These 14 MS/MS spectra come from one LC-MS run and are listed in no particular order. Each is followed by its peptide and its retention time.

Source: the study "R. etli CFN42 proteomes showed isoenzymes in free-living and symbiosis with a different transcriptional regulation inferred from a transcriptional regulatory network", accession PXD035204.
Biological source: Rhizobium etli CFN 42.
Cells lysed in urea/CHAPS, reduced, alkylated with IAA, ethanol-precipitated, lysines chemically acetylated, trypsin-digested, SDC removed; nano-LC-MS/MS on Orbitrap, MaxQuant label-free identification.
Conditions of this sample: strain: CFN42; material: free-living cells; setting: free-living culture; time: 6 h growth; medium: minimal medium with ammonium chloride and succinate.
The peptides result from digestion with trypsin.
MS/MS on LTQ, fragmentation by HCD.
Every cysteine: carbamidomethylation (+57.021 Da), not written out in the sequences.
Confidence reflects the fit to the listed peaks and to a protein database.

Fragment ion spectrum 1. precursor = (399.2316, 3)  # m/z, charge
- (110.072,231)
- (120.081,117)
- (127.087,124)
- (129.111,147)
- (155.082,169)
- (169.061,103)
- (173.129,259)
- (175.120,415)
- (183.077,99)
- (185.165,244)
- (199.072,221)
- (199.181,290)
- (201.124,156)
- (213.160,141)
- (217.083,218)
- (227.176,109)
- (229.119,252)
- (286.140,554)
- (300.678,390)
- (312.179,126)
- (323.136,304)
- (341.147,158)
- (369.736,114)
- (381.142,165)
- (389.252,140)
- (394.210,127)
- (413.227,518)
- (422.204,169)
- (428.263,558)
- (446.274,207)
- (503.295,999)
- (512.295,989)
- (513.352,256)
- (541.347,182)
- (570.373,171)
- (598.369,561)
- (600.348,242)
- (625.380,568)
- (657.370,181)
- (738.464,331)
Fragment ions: y1 +R = 175.120, y2 +H = 312.179, y3 +T = 413.227, y4 +V = 512.295, y5 +I = 625.380, y6 +L = 738.464, y6^2 = 369.736, b2-18 = 169.061, b4-18 = 341.147, immonium H = 110.072
Best hit: EGATVLIVTHR
Match probability: 99%
Other candidates: -
Probable second peptide in the scan: RLSALGPGGLTR/3 at m/z 399.91, with y3 = 389.252, b4 = 428.263, y4 = 446.274, y5 = 503.295, b5 = 541.347, b6 = 598.369, y6 = 600.348, y7 = 657.370
RT: 67.3 min

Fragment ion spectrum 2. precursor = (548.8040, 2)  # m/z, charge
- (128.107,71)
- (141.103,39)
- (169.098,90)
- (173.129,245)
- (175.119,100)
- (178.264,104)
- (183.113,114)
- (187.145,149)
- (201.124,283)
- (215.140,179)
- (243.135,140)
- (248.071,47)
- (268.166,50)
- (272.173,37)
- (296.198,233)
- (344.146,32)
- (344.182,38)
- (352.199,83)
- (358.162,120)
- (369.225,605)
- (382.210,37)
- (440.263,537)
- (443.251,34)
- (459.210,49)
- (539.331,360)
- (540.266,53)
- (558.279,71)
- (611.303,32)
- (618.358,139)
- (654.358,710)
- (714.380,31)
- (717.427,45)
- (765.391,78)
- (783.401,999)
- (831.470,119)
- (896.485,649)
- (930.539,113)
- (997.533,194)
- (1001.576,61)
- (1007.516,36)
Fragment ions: y1 +R = 175.119, y2 +P = 272.173, y3 +P = 369.225, y4 +A = 440.263, y5 +V = 539.331, y6 +D = 654.358, y7 +E = 783.401, y8 +I = 896.485, y9 +T = 997.533, b2 +VT = 201.124, b4 +IE = 443.251, b5 +D = 558.279, y3-17 = 352.199, y7-18 = 765.391, b2-18 = 183.113, b3-18 = 296.198, b5-18 = 540.266, a2 = 173.129, internal AP-28 = 141.103, internal AP = 169.098, internal TI-28 = 187.145, internal TI = 215.140, internal IE = 243.135, internal VAP = 268.166, internal EDV = 344.146, internal TIE = 344.182, internal IED = 358.162, internal TIED = 459.210
Best hit: VTIEDVAPPR
Match probability: 99%
Other candidates: -
RT: 86.0 min

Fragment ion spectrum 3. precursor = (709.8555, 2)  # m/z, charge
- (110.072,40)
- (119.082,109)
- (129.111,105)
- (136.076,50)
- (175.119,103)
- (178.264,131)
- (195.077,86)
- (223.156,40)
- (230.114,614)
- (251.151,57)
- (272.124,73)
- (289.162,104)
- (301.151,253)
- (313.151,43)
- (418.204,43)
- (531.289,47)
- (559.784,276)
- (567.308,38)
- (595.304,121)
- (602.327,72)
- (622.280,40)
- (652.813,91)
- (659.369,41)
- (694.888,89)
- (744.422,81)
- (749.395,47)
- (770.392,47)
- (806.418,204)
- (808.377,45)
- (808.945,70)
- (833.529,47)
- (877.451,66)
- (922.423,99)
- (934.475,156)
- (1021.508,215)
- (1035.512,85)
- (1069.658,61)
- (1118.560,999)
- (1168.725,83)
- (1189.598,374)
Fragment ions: y1 +R = 175.119, y2 +N = 289.162, y3 +E = 418.204, y4 +L = 531.289, y5 +A = 602.327, y6 +F = 749.395, y7 +G = 806.418, y8 +A = 877.451, y9 +G = 934.475, y10 +S = 1021.508, y11 +P = 1118.560, y11^2 = 559.784, y12 +A = 1189.598, y12^2 = 595.304, b2 +TQ = 230.114, b3 +A = 301.151, internal APSG = 313.151
Best hit: TQAPSGAGFALENR
Match probability: 99%
Other candidates: -
RT: 80.3 min

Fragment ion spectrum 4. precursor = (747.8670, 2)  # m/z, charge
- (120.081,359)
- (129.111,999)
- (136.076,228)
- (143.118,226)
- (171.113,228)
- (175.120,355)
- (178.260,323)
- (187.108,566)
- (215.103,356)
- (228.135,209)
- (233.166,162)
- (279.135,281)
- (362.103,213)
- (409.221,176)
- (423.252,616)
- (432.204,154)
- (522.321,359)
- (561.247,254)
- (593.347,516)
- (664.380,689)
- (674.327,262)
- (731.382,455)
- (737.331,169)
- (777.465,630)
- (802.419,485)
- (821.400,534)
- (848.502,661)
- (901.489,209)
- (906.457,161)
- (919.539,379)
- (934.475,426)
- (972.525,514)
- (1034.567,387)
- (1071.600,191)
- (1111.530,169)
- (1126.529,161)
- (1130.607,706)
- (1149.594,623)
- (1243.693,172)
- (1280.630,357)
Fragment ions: y1 +R = 175.120, y3 +AY = 409.221, y5 +AL = 593.347, y6 +A = 664.380, y7 +L = 777.465, y8 +A = 848.502, y9 +A = 919.539, y10 +D = 1034.567, y11 +D = 1149.594, y12 +M = 1280.630, b2 +DV = 215.103, a2 = 187.108, internal MDD = 362.103, immonium Y = 136.076
Best hit: DVMDDAALAALAYR
Match probability: 99%
Other candidates: -
RT: 168.1 min

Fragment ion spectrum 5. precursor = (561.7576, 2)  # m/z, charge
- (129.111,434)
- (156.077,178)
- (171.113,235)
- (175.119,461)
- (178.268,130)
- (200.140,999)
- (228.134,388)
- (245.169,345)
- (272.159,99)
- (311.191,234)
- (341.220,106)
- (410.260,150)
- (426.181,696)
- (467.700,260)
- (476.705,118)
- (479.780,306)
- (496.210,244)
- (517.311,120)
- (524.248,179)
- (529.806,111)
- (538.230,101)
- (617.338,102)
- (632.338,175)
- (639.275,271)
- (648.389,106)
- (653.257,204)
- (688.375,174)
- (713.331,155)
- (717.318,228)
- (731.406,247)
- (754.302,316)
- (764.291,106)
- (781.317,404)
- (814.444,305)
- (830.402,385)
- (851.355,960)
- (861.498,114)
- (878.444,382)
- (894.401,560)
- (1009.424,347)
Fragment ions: y1 +R = 175.119, y4 +YAD = 524.248, y5 +D = 639.275, y6 +D = 754.302, y7 +P = 851.355, y7^2 = 426.181, y8^2 +T = 476.705, y9 +G = 1009.424, b2 +IG = 171.113, b3 +T = 272.159, y8-18^2 = 467.700, y9-18^2 = 496.210
Best hit: IGTPDDYADR
Match probability: 99%
Other candidates: -
RT: 54.8 min

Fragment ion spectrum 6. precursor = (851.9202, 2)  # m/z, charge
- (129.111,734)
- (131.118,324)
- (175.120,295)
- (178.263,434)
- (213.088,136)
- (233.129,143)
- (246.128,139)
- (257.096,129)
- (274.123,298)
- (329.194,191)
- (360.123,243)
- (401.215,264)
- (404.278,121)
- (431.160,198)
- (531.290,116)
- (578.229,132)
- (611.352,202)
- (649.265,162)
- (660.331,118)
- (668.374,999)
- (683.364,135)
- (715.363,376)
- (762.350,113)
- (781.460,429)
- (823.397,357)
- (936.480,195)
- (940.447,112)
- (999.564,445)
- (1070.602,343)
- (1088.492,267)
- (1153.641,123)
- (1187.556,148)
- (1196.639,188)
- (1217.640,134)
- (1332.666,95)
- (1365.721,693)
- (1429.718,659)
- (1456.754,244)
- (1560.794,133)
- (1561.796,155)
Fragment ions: y1 +R = 175.120, y3 +PE = 401.215, y5 +PL = 611.352, y6 +G = 668.374, y7 +I = 781.460, y9 +FA = 999.564, y10 +A = 1070.602, y11 +M[Oxidation] = 1217.640, y12 +D = 1332.666, y13 +P = 1429.718, y13^2 = 715.363, b2 +LC = 274.123, y11-64 = 1153.641, y13-64 = 1365.721, y13-64^2 = 683.364, a2 = 246.128, internal PD = 213.088, internal PDM[Oxidation] = 360.123, internal PDM[Oxidation]A = 431.160, internal PDM[Oxidation]AF = 578.229, internal PDM[Oxidation]AFA = 649.265
Best hit: LCPDM[Oxidation]AFAIGPLPER
Match probability: 99%
Other candidates: -
RT: 143.8 min

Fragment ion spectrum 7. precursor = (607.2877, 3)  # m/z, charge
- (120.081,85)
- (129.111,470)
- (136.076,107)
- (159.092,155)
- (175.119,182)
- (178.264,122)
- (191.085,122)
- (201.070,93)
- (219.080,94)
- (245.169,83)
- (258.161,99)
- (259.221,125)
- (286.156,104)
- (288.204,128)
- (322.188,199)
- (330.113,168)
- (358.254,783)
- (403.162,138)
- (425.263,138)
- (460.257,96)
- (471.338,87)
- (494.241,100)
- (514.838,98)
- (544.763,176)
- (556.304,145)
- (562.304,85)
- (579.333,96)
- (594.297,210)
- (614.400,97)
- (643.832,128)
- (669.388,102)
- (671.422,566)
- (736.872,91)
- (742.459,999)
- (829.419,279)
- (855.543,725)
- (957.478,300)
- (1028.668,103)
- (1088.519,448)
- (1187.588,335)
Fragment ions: y1 +R = 175.119, y2 +L = 288.204, y3 +H = 425.263, y4 +M = 556.304, y5 +L = 669.388, y6 +C = 829.419, y7 +Q = 957.478, y8 +M = 1088.519, y8^2 = 544.763, y9 +V = 1187.588, y9^2 = 594.297, y10^2 +V = 643.832, y11^2 +W = 736.872, b2 +MS = 219.080, b2-18 = 201.070, b3-18 = 330.113, a2 = 191.085, internal SEW = 403.162, immonium W = 159.092
Best hit: MSEWVVMQCLMHLR
Match probability: 99%
Other candidates: -
RT: 166.2 min

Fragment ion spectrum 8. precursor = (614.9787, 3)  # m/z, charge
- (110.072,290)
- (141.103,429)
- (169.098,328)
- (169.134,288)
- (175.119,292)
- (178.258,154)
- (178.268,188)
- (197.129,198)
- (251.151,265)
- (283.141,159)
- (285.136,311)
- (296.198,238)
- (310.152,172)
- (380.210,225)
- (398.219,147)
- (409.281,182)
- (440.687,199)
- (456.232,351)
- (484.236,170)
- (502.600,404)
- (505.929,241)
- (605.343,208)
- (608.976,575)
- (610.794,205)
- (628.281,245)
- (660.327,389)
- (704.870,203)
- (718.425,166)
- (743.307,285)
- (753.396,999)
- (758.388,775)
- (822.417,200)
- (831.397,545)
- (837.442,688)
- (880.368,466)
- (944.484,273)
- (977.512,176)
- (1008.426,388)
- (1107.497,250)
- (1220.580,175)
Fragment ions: y1 +R = 175.119, y4 +SGH = 456.232, y6 +GD = 628.281, y7 +D = 743.307, y8 +H = 880.368, y8^2 = 440.687, y9 +Q = 1008.426, y10 +V = 1107.497, y11 +L = 1220.580, y11^2 = 610.794, y12^2 +V = 660.327, y14^2 +PV = 758.388, y16^2 +GA = 822.417, b4-18 = 310.152, b7-18 = 605.343, b8-18 = 718.425, precursor-18^3 = 608.976, internal AP-28 = 141.103, internal AP = 169.098, internal PV-28 = 169.134, internal PV = 197.129, internal PVV = 296.198, internal PVVL = 409.281, immonium H = 110.072
Best hit: QAGAPVVLVQHDGDSGHR
Match probability: 99%
Other candidates: -
RT: 51.2 min

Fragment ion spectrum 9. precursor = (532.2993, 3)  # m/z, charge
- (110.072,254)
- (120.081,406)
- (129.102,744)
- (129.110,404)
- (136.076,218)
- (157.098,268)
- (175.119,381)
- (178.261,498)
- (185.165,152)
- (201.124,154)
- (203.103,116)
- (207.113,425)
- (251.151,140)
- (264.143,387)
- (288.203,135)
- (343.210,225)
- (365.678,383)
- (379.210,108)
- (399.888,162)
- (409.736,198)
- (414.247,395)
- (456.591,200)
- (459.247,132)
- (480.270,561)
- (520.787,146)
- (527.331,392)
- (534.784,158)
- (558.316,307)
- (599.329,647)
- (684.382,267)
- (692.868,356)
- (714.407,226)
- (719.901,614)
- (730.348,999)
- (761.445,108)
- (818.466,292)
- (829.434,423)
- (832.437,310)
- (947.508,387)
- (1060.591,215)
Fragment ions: y1 +R = 175.119, y3 +PA = 343.210, y4 +A = 414.247, y5 +L = 527.331, y7 +PH = 761.445, y8 +G = 818.466, y8^2 = 409.736, y9 +E = 947.508, y10 +L = 1060.591, y11^2 +H = 599.329, y13^2 +GL = 684.382, y13^3 = 456.591, y14^2 +A = 719.901, y14^3 = 480.270, b2 +GV = 157.098, b11^2 = 534.784, a2 = 129.102, internal LH = 251.151, internal AGLH = 379.210, immonium H = 110.072
Best hit: GVAGLHLEGPHLAPAR
Match probability: 99%
Other candidates: -
RT: 83.9 min

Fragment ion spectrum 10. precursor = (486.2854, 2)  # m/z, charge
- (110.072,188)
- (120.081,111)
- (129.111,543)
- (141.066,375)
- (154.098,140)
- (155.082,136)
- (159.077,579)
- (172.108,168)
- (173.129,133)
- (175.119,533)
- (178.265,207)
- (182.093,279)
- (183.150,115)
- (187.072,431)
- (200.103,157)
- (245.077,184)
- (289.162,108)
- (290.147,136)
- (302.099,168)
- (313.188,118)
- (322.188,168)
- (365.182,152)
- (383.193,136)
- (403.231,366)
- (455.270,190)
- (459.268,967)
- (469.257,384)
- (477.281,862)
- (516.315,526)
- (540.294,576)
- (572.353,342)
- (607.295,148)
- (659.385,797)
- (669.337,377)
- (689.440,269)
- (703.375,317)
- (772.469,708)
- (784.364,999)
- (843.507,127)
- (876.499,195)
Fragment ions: y1 +R = 175.119, y2 +N = 289.162, y4 +GI = 459.268, y5 +I = 572.353, y6 +S = 659.385, y7 +L = 772.469, y8 +A = 843.507, b2 +QA = 200.103, b3 +L = 313.188, b2-18 = 182.093, b4-17 = 383.193, a2 = 172.108, precursor-18^2 = 477.281
Best hit: QALSIGINR
Match probability: 99%
Other candidates: -
Probable second peptide in the scan: GEDEAFFR/2 at m/z 485.72, with b2 = 187.072, b3 = 302.099, y2 = 322.188, y3 = 469.257, y4 = 540.294, y5 = 669.337, y6 = 784.364
RT: 78.6 min

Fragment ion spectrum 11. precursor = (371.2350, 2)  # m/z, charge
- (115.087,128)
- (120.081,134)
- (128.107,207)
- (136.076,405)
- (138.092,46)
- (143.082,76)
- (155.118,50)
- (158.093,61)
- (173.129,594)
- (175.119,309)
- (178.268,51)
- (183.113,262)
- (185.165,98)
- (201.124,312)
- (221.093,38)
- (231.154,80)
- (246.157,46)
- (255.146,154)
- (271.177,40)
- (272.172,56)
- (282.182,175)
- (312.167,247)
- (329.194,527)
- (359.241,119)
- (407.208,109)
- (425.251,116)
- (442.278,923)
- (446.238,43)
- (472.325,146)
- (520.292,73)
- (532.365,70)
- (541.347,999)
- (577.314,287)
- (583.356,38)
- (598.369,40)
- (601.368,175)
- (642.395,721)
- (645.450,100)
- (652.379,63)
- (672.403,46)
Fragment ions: y1 +R = 175.119, y2 +P = 272.172, y3 +G = 329.194, y4 +L = 442.278, y5 +V = 541.347, y5^2 = 271.177, y6 +T = 642.395, b2 +VT = 201.124, y1-17 = 158.093, y2-17 = 255.146, y3-17 = 312.167, y4-17 = 425.251, b2-18 = 183.113, b3-18 = 282.182, a2 = 173.129
Best hit: VTVLGPR
Match probability: 99%
Other candidates: -
RT: 51.9 min

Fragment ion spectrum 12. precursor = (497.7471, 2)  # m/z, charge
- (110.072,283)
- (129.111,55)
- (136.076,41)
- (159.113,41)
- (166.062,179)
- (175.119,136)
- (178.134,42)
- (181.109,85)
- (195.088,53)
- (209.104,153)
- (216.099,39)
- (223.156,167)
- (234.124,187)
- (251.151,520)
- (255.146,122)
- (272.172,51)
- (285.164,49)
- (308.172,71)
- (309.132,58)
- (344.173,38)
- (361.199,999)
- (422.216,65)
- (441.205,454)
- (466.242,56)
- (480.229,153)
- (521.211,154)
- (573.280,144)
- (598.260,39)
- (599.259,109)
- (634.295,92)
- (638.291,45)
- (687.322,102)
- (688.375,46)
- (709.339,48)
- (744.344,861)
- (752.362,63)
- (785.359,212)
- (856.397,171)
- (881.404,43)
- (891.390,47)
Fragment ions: y1 +R = 175.119, y2 +W = 361.199, y4 +PD = 573.280, y5 +N = 687.322, y6 +G = 744.344, y7 +H = 881.404, y7^2 = 441.205, b2 +LH = 251.151, b3 +G = 308.172, b4 +N = 422.216, b6 +PD = 634.295, y2-17 = 344.173, a2 = 223.156, internal HG = 195.088, internal HGN = 309.132, immonium H = 110.072
Best hit: LHGNPDWR
Match probability: 99%
Other candidates: -
Probable second peptide in the scan: HAFGDQYR/2 at m/z 497.23, with b2 = 209.104, y3 = 466.242, y5 = 638.291, y6 = 785.359, y7 = 856.397
RT: 36.8 min

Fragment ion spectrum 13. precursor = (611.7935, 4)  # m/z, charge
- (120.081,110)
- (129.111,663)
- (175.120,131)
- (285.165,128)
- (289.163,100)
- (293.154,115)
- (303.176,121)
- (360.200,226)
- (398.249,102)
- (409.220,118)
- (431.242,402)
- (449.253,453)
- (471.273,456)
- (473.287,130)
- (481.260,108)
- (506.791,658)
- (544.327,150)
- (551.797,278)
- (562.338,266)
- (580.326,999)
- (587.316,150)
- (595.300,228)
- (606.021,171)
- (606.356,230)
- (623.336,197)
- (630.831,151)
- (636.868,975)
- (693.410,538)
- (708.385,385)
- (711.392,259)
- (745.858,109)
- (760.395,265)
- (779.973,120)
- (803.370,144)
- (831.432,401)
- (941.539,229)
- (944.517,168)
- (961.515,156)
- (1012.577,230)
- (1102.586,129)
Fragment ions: y1 +R = 175.120, y5 = 623.336, y6 +H = 760.395, y7 +A = 831.432, y8 +I = 944.517, y10 +SA = 1102.586, y10^2 = 551.797, y11^2 +A = 587.316, y12^2 +S = 630.831, y14^2 +DD = 745.858, y15^2 +D = 803.370, b4 = 409.220, b5 +W = 595.300, b6 +L = 708.385, immonium F = 120.081
Best hit: LSHAWLMDDDSASAIAHAVMFR
Match probability: 99%
Other candidates: -
RT: 158.2 min

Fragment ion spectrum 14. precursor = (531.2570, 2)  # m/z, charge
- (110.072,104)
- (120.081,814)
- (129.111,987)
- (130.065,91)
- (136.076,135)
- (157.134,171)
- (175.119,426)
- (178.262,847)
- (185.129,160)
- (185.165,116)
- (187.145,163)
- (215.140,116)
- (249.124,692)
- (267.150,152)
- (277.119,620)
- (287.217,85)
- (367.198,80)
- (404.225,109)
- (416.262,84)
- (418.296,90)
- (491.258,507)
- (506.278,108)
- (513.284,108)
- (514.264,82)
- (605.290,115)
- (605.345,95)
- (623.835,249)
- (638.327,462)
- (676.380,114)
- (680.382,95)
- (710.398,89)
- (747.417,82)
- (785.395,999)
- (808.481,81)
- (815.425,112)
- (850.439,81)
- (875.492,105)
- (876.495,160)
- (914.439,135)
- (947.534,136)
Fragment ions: y1 +R = 175.119, y4 +ASA = 404.225, y5 +S = 491.258, y6 +F = 638.327, y7 +F = 785.395, y8 +E = 914.439, b2 +FE = 277.119, a2 = 249.124, immonium F = 120.081
Best hit: FEFFSASAR
Match probability: 99%
Other candidates: -
RT: 112.8 min